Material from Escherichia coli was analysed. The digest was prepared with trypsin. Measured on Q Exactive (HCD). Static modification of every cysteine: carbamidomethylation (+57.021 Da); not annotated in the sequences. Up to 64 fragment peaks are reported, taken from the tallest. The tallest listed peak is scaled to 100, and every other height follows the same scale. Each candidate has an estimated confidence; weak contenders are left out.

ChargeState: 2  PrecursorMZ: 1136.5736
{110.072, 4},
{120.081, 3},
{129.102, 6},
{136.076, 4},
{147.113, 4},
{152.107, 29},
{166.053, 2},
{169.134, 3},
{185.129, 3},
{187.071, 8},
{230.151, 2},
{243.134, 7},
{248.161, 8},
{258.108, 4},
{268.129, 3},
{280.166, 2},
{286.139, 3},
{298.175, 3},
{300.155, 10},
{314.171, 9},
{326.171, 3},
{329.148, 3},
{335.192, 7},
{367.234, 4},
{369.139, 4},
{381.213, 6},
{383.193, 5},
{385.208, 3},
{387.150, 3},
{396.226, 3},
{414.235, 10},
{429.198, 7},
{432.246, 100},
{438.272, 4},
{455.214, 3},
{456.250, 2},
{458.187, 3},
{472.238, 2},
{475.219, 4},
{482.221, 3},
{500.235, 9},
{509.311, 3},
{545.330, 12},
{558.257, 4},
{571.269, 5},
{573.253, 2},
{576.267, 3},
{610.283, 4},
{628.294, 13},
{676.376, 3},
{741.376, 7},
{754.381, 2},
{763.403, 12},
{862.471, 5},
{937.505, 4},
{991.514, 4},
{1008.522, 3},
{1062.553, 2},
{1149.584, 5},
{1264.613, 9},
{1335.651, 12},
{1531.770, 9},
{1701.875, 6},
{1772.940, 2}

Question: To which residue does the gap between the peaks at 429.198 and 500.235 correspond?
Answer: The distance between the peaks is 71.037, which fits the residue mass of alanine (A), 71.037.

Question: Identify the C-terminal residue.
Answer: Lysine, i.e. K.

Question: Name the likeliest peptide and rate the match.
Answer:
1. DALEAAGLK[Crotonyl]ADSAEVSMIPSTK | confident, 99%

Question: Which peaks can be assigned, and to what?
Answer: 129.102 y1-H2O, 147.113 y1, 185.129 AL internal, 187.071 b2, 230.151 y2-H2O, 243.134 LE internal, 248.161 y2, 268.129 PST-H2O internal, 280.166 IPS-H2O internal, 286.139 PST internal, 298.175 IPS internal, 300.155 b3, 314.171 ALE internal, 329.148 EAAG internal, 335.192 y3, 367.234 GLK[Crotonyl] internal, 383.193 K[Crotonyl]AD internal, 385.208 ALEA internal, 414.235 y4-H2O, 429.198 b4, 432.246 y4, 438.272 AGLK[Crotonyl] internal, 472.238 a5, 482.221 b5-H2O, 500.235 b5, 545.330 y5, 571.269 b6, 610.283 b7-H2O, 628.294 b7, 676.376 y6, 741.376 b8, 763.403 y7, 862.471 y8, 937.505 b9, 991.514 y9, 1062.553 y10, 1149.584 y11, 1264.613 y12, 1335.651 y13, 1531.770 y14, 1701.875 y16

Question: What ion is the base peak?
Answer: The ion y4 gives the peak at m/z 432.246; it corresponds to the last 4 residues (PSTK), charge 1+.